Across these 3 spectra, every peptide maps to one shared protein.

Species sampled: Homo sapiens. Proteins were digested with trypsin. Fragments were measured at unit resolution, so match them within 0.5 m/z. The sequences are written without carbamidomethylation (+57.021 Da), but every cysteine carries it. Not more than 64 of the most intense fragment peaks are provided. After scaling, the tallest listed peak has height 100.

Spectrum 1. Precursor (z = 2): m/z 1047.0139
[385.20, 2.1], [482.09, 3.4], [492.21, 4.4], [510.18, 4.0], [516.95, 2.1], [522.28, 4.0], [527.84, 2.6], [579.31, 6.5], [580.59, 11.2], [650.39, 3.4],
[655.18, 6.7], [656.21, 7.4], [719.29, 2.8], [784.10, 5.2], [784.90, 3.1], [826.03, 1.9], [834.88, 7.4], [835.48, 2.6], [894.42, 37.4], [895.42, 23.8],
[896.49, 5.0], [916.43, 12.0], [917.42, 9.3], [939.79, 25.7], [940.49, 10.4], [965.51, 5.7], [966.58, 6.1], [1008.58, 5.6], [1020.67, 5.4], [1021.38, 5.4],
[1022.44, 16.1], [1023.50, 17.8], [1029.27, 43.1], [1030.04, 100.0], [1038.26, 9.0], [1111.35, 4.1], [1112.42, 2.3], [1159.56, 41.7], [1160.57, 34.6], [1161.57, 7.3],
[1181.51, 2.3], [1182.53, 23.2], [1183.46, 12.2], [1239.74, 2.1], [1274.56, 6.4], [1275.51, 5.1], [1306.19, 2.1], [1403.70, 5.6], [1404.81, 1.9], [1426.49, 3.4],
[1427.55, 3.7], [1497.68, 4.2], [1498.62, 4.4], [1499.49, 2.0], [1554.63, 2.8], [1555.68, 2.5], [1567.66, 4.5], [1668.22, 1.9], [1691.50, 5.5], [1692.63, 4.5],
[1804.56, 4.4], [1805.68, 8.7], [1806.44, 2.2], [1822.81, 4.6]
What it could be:
1. QSPLTYEDHGAPFAGHLPR 99%
Ion assignments:
- 385.20: y3
- 510.18: b5-17
- 522.28: y4
- 579.31: y5
- 580.59: y11^2+
- 650.39: y6
- 894.42: y8
- 895.42: y8 isotope
- 916.43: b8-18
- 939.79: y17^2+
- 965.51: y9
- 1022.44: y10
- 1038.26: prec-18^2+
- 1111.35: b10-17
- 1112.42: b10-17 isotope
- 1159.56: y11
- 1160.57: y11 isotope
- 1181.51: b11-18
- 1182.53: b11-17
- 1183.46: b11-17 isotope
- 1274.56: y12
- 1275.51: y12 isotope
- 1403.70: y13
- 1404.81: y13 isotope
- 1426.49: b13-17
- 1427.55: b13-17 isotope
- 1497.68: b14-17
- 1498.62: b14-17 isotope
- 1554.63: b15-17
- 1555.68: b15-17 isotope

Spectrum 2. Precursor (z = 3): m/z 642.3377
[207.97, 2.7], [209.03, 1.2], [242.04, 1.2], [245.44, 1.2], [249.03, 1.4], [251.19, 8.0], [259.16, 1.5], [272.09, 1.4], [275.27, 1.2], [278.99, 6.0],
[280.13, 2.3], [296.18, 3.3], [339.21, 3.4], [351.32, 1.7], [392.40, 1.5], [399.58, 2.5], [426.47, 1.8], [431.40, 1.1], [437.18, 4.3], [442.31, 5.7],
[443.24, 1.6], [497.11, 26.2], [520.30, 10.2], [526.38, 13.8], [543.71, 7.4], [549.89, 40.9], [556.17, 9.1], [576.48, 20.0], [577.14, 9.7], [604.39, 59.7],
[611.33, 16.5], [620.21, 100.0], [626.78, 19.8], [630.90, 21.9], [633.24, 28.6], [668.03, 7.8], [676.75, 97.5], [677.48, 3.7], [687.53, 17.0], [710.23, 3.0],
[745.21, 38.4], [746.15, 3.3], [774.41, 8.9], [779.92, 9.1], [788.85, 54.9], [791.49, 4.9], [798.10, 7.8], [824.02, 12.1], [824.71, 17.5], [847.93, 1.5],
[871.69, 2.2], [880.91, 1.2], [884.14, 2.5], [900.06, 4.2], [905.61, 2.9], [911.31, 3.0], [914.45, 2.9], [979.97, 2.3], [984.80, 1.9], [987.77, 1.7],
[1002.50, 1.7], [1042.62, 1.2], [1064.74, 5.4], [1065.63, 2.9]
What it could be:
1. DYASHLSPGSIIQPQRR 99%
Ion assignments:
- 251.19: a2
- 399.58: y6^2+
- 437.18: b4
- 442.31: y3-17
- 443.24: y3-17 isotope
- 497.11: y13^3+
- 526.38: y14^3+
- 549.89: y15^3+
- 576.48: y10^2+
- 604.39: y16^3+
- 611.33: y11-18^2+ or y11-17^2+
- 620.21: y11^2+
- 676.75: y12^2+
- 687.53: b6
- 745.21: y13^2+
- 774.41: b7
- 779.92: y14-18^2+ or y14-17^2+
- 788.85: y14^2+
- 798.10: b15^2+
- 824.02: y15^2+
- 905.61: y16^2+

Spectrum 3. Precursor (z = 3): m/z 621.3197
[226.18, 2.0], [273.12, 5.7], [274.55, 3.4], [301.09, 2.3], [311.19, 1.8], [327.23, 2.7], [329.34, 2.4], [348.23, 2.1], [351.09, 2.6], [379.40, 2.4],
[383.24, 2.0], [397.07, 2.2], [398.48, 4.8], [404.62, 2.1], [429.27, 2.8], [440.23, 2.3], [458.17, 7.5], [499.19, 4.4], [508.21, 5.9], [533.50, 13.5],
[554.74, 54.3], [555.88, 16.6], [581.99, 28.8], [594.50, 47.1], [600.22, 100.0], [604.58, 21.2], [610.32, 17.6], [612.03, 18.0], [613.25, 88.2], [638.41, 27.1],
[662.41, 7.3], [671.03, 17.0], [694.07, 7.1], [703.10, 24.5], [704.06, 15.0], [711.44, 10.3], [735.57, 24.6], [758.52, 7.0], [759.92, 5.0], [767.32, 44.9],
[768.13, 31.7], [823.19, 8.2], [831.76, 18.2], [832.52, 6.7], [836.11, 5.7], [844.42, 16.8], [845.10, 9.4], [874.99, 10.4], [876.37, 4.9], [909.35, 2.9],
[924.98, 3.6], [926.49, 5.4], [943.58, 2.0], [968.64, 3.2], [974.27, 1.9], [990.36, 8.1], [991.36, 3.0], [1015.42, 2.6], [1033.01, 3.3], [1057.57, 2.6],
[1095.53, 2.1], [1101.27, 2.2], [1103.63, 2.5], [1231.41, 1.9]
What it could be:
1. LSKEELIQNM[Oxidation]DRVDR 99%
Ion assignments:
- 329.34: b3
- 440.23: b4-18
- 458.17: b4
- 554.74: y13^3+
- 581.99: y9^2+
- 638.41: y10^2+
- 703.10: y11^2+
- 767.32: y12^2+
- 831.76: y13^2+
- 844.42: b14^2+
- 874.99: y14^2+

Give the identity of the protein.
Nuclear receptor corepressor 2 (NCOR2, Q9Y618).